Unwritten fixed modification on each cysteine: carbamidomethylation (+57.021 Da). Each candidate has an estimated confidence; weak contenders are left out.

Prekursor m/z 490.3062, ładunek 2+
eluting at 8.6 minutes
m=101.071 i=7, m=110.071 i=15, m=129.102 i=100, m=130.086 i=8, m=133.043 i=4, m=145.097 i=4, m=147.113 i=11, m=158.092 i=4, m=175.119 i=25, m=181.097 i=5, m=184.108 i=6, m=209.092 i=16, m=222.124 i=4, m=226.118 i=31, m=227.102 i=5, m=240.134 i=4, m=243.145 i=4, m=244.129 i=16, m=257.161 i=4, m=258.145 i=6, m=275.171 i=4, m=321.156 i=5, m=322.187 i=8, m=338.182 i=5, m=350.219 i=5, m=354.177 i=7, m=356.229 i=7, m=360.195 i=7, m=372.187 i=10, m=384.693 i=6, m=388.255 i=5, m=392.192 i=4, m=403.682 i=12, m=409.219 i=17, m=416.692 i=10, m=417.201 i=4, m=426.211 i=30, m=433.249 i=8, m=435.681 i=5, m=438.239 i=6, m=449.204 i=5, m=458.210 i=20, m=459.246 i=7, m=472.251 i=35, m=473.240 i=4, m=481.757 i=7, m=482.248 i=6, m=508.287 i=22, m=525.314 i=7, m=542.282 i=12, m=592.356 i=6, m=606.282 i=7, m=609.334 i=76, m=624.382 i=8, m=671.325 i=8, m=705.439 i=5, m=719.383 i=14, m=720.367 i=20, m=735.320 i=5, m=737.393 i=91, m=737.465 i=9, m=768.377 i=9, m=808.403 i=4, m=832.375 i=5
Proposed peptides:
1. GGKLVHLQK (prob. 99%)
Calculated mass: 978.5974 Da
Intensity explained: 31%
Bonds covered: 6 of 8
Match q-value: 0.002
From protein: Fatty acid-binding protein, heart (FABP3, P05413)
Taxon: Homo sapiens
Observed mass: 978.598 Da
Residues whose order the peaks leave open: G1-K3
Explained peaks:
m=101.071 i=7 (imm(Q)), m=110.071 i=15 (imm(H)), m=129.102 i=100 (y1-H2O), m=130.086 i=8 (y1-NH3), m=133.043 i=4 (unassigned), m=145.097 i=4 (unassigned), m=147.113 i=11 (y1), m=158.092 i=4 (unassigned), m=175.119 i=25 (unassigned), m=181.097 i=5 (unassigned), m=184.108 i=6 (unassigned), m=209.092 i=16 (unassigned), m=222.124 i=4 (unassigned), m=226.118 i=31 (b3-NH3), m=227.102 i=5 (unassigned), m=240.134 i=4 (unassigned), m=243.145 i=4 (b3), m=244.129 i=16 (unassigned), m=257.161 i=4 (y2-H2O), m=258.145 i=6 (y2-NH3), m=275.171 i=4 (y2), m=321.156 i=5 (unassigned), m=322.187 i=8 (unassigned), m=338.182 i=5 (unassigned), m=350.219 i=5 (unassigned), m=354.177 i=7 (unassigned), m=356.229 i=7 (b4), m=360.195 i=7 (unassigned), m=372.187 i=10 (unassigned), m=384.693 i=6 (unassigned), m=388.255 i=5 (y3), m=392.192 i=4 (unassigned), m=403.682 i=12 (unassigned), m=409.219 i=17 (unassigned), m=416.692 i=10 (unassigned), m=417.201 i=4 (unassigned), m=426.211 i=30 (unassigned), m=433.249 i=8 (unassigned), m=435.681 i=5 (unassigned), m=438.239 i=6 (unassigned), m=449.204 i=5 (unassigned), m=458.210 i=20 (unassigned), m=459.246 i=7 (unassigned), m=472.251 i=35 (unassigned), m=473.240 i=4 (unassigned), m=481.757 i=7 (unassigned), m=482.248 i=6 (unassigned), m=508.287 i=22 (y4-NH3), m=525.314 i=7 (y4), m=542.282 i=12 (unassigned), m=592.356 i=6 (b6), m=606.282 i=7 (unassigned), m=609.334 i=76 (unassigned), m=624.382 i=8 (y5), m=671.325 i=8 (unassigned), m=705.439 i=5 (b7), m=719.383 i=14 (unassigned), m=720.367 i=20 (unassigned), m=735.320 i=5 (unassigned), m=737.393 i=91 (unassigned), m=737.465 i=9 (y6), m=768.377 i=9 (unassigned), m=808.403 i=4 (unassigned), m=832.375 i=5 (unassigned)

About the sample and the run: Organism: Homo sapiens. Sample details: material: right atrium biopsy; clinical group: mitral valve regurgitation; fraction: 11. The protease here was trypsin. Fragment spectra were generated by HCD and measured on Q Exactive.